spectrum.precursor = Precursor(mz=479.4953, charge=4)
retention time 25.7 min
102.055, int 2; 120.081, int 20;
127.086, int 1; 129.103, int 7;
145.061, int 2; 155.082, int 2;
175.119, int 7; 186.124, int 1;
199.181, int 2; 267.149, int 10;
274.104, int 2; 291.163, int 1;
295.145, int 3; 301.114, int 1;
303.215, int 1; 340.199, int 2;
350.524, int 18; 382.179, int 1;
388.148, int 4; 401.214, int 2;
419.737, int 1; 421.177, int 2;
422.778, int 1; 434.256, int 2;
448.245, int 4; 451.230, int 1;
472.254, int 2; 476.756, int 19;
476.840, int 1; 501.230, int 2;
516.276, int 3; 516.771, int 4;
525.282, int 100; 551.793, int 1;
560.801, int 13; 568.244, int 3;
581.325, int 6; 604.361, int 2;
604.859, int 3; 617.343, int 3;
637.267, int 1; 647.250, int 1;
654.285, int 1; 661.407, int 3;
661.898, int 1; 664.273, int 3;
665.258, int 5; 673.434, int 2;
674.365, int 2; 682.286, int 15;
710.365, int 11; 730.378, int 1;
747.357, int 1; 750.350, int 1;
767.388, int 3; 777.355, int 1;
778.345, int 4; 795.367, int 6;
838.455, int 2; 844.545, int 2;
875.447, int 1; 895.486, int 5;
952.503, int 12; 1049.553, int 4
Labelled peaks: 175.12 y1; 303.22 y2; 434.26 y3; 581.33 y4; 291.16 y4 2+; 710.37 y5; 838.46 y6; 419.74 y6 2+; 895.49 y7; 448.25 y7 2+; 952.50 y8; 476.76 y8 2+; 1049.55 y9; 525.28 y9 2+; 350.52 y9 3+; 560.80 y10 2+; 617.34 y11 2+; 674.37 y12 2+; 767.39 y14 2+; 295.15 b2; 382.18 b3; 568.24 b5; 682.29 b6; 795.37 b7; 516.28 y9-H2O 2+; 516.77 y9-NH3 2+; 551.79 y10-H2O 2+; 730.38 y13-NH3 2+; 875.45 y16-H2O 2+; 664.27 b6-H2O; 665.26 b6-NH3; 777.36 b7-H2O; 778.35 b7-NH3; 267.15 a2; 654.29 a6; 127.09 internal-PG-CO; 145.06 internal-SG; 155.08 internal-PG; 186.12 internal-GK; 274.10 internal-SGE; 301.11 internal-GEN; 340.20 internal-PGGK; 388.15 internal-SGEN; 102.06 imm E; 120.08 imm F
Peptide: FFSGENLAPGGKEFMKR
ID confidence: high
Molecular formula: C87H131N23O24S; Precursor mass error: +3.3 ppm; Share of listed intensity explained: 89%; Bond coverage: 14 of 16; Species: Cellulophaga lytica; Measured neutral mass: 1913.952 Da

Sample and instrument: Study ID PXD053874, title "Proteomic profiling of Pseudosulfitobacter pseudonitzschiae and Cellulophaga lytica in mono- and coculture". The study's record names Cellulophaga lytica and Pseudosulfitobacter pseudonitzschiae. The study examines how coculture on agar affects the proteomes of the marine bacteria Pseudosulfitobacter pseudonitzschiae SW and Cellulophaga lytica PlyA2, which interact through microbial hitchhiking. Monocultures of each strain and cocultures were grown on rich marine agar, with four biological replicate plates per condition, and analysed by label-free shotgun proteomics. Sample conditions: material: cells from agar colonies; medium: RMAR agar (1.2% agar). The protease used was trypsin. Instrument: Orbitrap Exploris 480; fragmentation: HCD.